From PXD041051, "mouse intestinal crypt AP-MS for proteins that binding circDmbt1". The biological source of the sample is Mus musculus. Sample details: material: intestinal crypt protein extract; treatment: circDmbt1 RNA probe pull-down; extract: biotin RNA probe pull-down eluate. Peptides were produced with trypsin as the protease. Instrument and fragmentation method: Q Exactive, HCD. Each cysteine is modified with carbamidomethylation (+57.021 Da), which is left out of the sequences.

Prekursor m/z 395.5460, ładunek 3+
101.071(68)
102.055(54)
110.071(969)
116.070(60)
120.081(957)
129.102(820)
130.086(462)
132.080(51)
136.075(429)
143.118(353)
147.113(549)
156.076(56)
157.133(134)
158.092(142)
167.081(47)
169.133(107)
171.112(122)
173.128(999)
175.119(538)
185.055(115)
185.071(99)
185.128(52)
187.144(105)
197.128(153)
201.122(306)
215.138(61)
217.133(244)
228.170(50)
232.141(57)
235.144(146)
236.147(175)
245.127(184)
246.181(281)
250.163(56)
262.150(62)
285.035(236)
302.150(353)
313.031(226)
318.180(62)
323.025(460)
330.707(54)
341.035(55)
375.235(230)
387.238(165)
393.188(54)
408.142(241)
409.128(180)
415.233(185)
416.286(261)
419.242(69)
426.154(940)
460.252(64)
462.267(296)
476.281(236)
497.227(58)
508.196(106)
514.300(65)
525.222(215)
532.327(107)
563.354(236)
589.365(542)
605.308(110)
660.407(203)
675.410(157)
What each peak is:
147.11 y(1) +K
246.18 y(2) +V
416.29 y(4) +GI
563.35 y(5) +F
660.41 y(6) +P
330.71 y(6)^2+
426.15 b(3) +CQH
525.22 b(4) +V
129.10 y(1)-H2O
130.09 y(1)-NH3
228.17 y(2)-H2O
408.14 b(3)-H2O
409.13 b(3)-NH3
508.20 b(4)-NH3
497.23 a(4)
302.15 int(PFG)
318.18 int(FGI)
415.23 int(PFGI)
514.30 int(PFGIV)
101.07 Q immonium
110.07 H immonium
120.08 F immonium
Possible peptides:
1) CQHVPFGIVK	99%
Modified residues: only the fixed ones
Chemical formula: C54H85N15O13S
Calculated mass: 1183.6172 Da
Precursor error: -0.9 ppm
Explained intensity: 48%
Species: Mus musculus
Residues the ladder does not order: C1-H3, G7-I8